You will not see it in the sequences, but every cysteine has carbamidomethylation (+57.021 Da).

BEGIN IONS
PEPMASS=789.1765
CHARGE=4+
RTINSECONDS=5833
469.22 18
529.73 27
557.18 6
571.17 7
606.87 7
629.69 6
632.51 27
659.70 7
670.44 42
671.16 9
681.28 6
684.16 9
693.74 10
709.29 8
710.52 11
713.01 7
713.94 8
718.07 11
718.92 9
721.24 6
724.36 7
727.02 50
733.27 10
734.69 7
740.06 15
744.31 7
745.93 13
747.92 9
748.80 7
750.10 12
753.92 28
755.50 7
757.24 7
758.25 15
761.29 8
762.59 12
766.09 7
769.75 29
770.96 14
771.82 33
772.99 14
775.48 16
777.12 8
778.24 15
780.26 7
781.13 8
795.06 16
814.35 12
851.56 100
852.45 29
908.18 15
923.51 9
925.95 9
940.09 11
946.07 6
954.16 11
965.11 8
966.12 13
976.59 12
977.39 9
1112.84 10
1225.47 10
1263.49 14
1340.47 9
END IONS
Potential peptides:
1. ILDDALKDLDINIDPLLPPEAAVDDPKPK [90%]
Mods: none
Molecular formula: C142H233N33O47
Theoretical neutral mass: 3152.6857 Da
Mass error: -2.8 ppm
Explained intensity: 40%
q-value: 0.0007
Protein: Uncharacterized protein (PMACD_LOCUS2208, A0A821N2N4)
Position in protein: 96-124
Order not shown by the fragments: D3-I11, P15-L17, P18-D25, P26-K29
Ion assignments: 469.22 -> y4, 529.73 -> y15^3+, 632.51 -> y12^2+, 670.44 -> b12^2+, 727.02 -> b13^2+, 775.48 -> b14-18^2+, 780.26 -> y7-18, 851.56 -> y16^2+, 908.18 -> y17^2+, 923.51 -> y9-17, 946.07 -> b17^2+, 965.11 -> y18^2+, 976.59 -> y27^3+, 1225.47 -> b11, 1263.49 -> y12

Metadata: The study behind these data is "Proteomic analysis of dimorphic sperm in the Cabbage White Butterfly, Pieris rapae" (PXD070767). organism=Pieris rapae rapae. Experimental condition: health: wild-caught adult male. The proteins were cleaved with trypsin. Fragmentation: CID; instrument: Orbitrap Fusion Lumos. Fragments were measured at unit resolution, so match them within 0.5 m/z.